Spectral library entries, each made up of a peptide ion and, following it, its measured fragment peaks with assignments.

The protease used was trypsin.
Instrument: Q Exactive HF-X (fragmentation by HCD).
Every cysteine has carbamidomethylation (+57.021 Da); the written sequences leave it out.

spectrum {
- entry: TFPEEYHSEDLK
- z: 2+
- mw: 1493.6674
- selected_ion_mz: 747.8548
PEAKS
101.073	3
120.083	7 "F immonium"
129.104	11 "y1-18"
130.088	6 "y1-17"
147.115	15 "y1"
157.136	3
171.152	5
175.122	5
176.109	2
177.104	3
185.131	4
185.167	3
199.111	8 "internal-PE-28"
213.163	2
221.132	80 "a2"
227.106	15 "internal-PE"
242.190	3 "y2-18"
249.127	15 "b2"
260.201	35 "y2"
314.175	3
319.166	3
356.150	11 "internal-PEE"
375.228	3 "y3"
469.174	3 "internal-HSED"
491.218	3
494.195	4
505.274	3
519.210	3
558.309	14
566.256	2 "y9-18(2+)"
575.261	2 "y9(2+)"
575.344	13
591.307	10 "y5"
605.778	3
614.787	6 "y10-18(2+)"
623.792	100 "y10(2+)"
628.282	2
656.277	6 "internal-PEEYH"
686.370	3
687.354	3
697.326	5 "y11(2+)"
704.383	27
728.366	11 "y6"
729.384	4
730.363	15
743.302	2
801.398	5
872.344	3
891.434	9 "y7"
897.468	4
902.449	4
948.444	2
987.383	22
1003.493	6
1010.560	3
1020.478	12 "y8"
1051.543	2
1100.466	7
1139.602	4
1149.522	8 "y9"
1228.569	3 "y10-18"
1235.506	3 "b10"
1246.576	38 "y10"
1296.544	2
}
Match probability: 0.99

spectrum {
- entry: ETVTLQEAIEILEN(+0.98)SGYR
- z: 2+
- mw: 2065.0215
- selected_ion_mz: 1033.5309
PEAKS
120.083	9
129.104	5
133.088	9
147.115	9
157.136	8
173.131	9
175.121	6 "y1"
185.132	6
199.183	40
201.127	11
213.090	7 "b2-18"
215.143	5
227.179	45
258.115	6
258.149	6
286.144	12
298.217	7
300.911	6
300.955	11
312.159	9 "b3-18"
395.203	14 "y3"
399.230	5
405.196	8
413.206	13 "b4-18"
423.229	6
482.242	32 "y4"
488.230	11
506.242	29
508.284	9
526.295	9 "b5-18"
591.334	9
597.268	16 "y5"
601.317	31
619.328	45
714.400	6
726.312	15 "y6"
732.414	100
783.389	5 "b7-18"
827.470	6
839.401	21 "y7"
845.500	48
854.430	6 "b8-18"
902.525	10
927.459	5
952.486	14 "y8"
953.506	6
985.031	8
986.018	5
1015.596	8
1057.501	7
1073.601	12
1081.523	25 "y9"
1106.563	8
1194.621	15 "y10"
1220.568	11
1265.648	17 "y11"
1394.717	14 "y12"
1405.639	7
1406.640	12
1451.758	6 "b13-18"
1522.780	13 "y13"
1523.748	7
1553.696	10
1739.778	7
}
Match probability: 0.99